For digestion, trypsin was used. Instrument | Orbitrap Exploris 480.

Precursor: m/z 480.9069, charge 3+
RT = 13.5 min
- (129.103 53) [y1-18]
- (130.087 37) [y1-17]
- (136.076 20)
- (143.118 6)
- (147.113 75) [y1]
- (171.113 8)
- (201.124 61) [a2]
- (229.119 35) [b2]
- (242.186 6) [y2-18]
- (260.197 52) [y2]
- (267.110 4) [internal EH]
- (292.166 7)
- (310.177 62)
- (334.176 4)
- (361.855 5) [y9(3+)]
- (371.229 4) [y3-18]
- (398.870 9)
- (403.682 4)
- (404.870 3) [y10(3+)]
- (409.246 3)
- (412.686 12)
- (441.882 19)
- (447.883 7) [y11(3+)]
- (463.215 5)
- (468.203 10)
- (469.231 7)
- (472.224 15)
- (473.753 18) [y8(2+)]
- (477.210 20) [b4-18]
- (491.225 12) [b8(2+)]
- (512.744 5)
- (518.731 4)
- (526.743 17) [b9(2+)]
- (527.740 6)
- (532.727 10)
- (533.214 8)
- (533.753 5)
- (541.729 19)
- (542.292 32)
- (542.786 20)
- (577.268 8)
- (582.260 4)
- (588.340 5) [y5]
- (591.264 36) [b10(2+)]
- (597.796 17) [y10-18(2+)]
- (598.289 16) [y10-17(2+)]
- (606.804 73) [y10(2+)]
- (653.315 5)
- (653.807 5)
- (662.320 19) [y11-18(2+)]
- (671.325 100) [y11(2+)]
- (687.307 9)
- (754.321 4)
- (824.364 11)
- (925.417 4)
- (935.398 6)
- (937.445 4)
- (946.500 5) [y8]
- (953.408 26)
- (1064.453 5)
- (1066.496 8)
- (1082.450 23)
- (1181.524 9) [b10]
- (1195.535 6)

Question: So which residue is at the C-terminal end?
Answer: K (lysine).

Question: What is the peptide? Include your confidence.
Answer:
1. VEEHSRDQAEIK 99%